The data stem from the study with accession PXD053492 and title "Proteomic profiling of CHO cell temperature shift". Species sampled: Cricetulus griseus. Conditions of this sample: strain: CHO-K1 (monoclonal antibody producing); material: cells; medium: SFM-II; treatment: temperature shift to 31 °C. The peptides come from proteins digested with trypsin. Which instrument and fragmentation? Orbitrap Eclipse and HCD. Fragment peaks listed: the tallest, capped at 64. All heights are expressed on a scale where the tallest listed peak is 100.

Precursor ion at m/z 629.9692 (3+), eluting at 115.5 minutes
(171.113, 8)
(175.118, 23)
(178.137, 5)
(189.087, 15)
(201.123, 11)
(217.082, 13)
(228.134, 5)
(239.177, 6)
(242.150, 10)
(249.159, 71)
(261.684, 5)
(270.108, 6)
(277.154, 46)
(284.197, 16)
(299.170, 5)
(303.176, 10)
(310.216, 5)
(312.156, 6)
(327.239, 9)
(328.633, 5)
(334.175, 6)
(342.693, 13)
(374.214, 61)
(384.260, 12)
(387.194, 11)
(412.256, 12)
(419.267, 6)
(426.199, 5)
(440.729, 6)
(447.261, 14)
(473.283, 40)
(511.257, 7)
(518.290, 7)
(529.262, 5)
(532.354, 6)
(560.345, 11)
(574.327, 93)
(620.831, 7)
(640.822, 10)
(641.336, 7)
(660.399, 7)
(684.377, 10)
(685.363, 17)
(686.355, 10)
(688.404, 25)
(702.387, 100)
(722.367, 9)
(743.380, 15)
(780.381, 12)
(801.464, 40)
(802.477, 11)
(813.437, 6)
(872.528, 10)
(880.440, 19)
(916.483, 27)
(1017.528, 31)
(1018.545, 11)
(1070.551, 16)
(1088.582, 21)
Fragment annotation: 175.118: y(1); 387.194: y(3); 686.355: y(5); 743.380: y(6); 880.440: y(7); 440.729: y(7)^2; 640.822: y(10)^2; 722.367: y(11)^2; 217.082: b(2); 312.156: b(3)-H2O; 189.087: a(2)
ID: DTLDYWTIHGLWPDR 90%
Error: -5.0 ppm; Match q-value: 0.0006; Neutral mass: 1886.886 Da; Stretches of unproven order: D1-T2, L3-D4, W6-I8, L11-W12, P13-D14
Likely co-fragmented peptide: LYIGLAGLATDVQTVAQR, charge 3, m/z 630.35; its peaks: 277.154: b(2); 303.176: y(2); 374.214: y(3); 447.261: b(4); 473.283: y(4); 560.345: b(5); 574.327: y(5); 688.404: b(7); 702.387: y(6); 916.483: y(8); 1017.528: y(9)